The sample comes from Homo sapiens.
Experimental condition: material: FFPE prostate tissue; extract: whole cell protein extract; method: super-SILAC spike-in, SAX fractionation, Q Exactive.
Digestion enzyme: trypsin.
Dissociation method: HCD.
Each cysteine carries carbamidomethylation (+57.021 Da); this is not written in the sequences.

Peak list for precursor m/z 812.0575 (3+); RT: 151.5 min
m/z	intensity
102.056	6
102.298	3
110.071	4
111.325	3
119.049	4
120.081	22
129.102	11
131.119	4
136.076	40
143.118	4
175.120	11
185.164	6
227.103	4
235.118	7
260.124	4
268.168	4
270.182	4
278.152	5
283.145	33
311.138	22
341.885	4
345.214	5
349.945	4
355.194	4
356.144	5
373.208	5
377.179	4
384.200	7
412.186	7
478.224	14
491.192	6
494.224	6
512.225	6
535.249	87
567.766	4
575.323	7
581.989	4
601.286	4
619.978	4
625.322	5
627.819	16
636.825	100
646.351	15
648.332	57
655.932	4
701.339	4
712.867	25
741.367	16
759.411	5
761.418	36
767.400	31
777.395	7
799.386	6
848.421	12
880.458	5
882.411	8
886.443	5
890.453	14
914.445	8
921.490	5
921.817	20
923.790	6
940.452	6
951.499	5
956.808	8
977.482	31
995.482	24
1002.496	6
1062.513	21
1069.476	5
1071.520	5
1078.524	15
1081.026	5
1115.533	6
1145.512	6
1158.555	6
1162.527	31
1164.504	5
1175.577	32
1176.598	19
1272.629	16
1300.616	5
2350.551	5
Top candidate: FYTFLKN[Deamidated]SCPPTSELLGTSDR, probability 99%
PTMs: deamidation on N7
Theoretical neutral mass: 2433.1522 Da
Error: -0.6 ppm
Bonds covered: 14 of 20
Source protein: Glutathione peroxidase 3 (GPX3, P22352)
Assignments: 636.825 y12++, 535.249 y5, 648.332 y6, 136.076 Imm-Y, 761.418 y7, 283.145 a2, 1175.577 y11, 977.482 y9, 1162.527 b9, 311.138 b2, 120.081 Imm-F, 1062.513 y19++, 627.819 y12-H2O++, 1272.629 y12, 1078.524 y10, 478.224 y4, 890.453 y8, 175.120 y1, 412.186 b3, 1158.555 y11-NH3, 491.192 int KN[Deamidated]SC, 1145.512 b9-NH3, 102.056 Imm-E, 1002.496 b8, 625.322 int PPTSEL, 377.179 y3